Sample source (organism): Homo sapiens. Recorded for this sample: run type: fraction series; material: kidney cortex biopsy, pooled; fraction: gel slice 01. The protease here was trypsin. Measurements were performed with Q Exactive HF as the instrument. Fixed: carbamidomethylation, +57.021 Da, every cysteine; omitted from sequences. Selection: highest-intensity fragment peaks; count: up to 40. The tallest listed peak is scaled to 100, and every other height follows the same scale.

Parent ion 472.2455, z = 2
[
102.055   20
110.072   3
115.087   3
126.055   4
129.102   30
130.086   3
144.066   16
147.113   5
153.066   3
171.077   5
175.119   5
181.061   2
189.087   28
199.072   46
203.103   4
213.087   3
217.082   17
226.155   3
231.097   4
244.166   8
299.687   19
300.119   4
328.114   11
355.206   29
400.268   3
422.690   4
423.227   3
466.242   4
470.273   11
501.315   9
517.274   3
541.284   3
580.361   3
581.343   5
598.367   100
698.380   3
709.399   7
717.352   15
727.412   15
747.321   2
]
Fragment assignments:
  598.367 y5
  199.072 b2-H2O
  129.102 y1-H2O
  355.206 y6-H2O^2
  189.087 a2
  102.055 imm E
  299.687 y5^2
  217.082 b2
  727.412 y6
  328.114 b3-H2O
  501.315 y4
  244.166 y2
  709.399 y6-H2O
  147.113 y1
  581.343 y5-NH3
  231.097 int. TE
  203.103 int. TE-CO
  130.086 y1-NH3
  580.361 y5-H2O
  400.268 y3
  213.087 int. TE-H2O
  226.155 y2-H2O
Proposed sequence: DTEPTRPK - near certain
PTMs: none | Matched intensity: 80% | Backbone bonds with an ion: 6 of 7 | Protein's organism: Homo sapiens | Stretches of unproven order: D1-T2